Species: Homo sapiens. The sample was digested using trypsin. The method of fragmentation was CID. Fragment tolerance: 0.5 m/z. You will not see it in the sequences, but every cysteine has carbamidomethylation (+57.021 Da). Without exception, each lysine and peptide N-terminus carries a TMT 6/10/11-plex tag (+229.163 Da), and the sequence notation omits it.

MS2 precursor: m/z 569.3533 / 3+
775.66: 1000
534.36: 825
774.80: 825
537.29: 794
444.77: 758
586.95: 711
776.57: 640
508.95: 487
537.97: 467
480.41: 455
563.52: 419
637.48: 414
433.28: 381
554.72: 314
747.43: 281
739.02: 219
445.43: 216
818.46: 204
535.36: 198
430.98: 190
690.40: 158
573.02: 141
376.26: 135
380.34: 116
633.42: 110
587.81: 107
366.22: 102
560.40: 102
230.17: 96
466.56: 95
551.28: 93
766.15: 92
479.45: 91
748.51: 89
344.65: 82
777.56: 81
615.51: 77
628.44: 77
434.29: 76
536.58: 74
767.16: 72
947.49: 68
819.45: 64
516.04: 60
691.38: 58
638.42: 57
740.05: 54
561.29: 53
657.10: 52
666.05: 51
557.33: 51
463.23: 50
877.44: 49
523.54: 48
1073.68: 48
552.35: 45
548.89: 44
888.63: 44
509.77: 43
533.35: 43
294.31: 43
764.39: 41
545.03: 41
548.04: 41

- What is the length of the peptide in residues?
  11 residues long.

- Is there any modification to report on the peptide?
  No reportable modification.

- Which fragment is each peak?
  {"376.26": "y1 +K", "433.28": "y2 +G", "534.36": "y3 +T", "633.42": "y4 +V", "690.40": "y5 +G", "747.43": "y6 +G", "818.46": "y7 +A", "947.49": "y8 +E", "560.40": "y10^2 +TA", "294.31": "b1^2 +K", "344.65": "b2^2 +T", "380.34": "b3^2 +A", "888.63": "b4 +E", "444.77": "b4^2", "480.41": "b5^2 +A", "508.95": "b6^2 +G", "1073.68": "b7 +G", "537.29": "b7^2", "586.95": "b8^2 +V", "637.48": "b9^2 +T", "666.05": "b10^2 +G", "551.28": "y10-H2O^2", "628.44": "b9-H2O^2", "563.52": "prec-H2O^3", "434.29": "y2 isotope", "535.36": "y3 isotope", "691.38": "y5 isotope", "748.51": "y6 isotope", "819.45": "y7 isotope"}

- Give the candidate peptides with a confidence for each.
  #1 KTAEAGGVTGK, probability 99%

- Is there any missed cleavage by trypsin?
  1, namely after K1.

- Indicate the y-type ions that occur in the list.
  y1, y2, y3, y4, y5, y6, y7, y8 and y10.

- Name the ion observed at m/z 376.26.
  The signal at m/z 376.26 corresponds to y1, namely the last residue (K), charge 1+.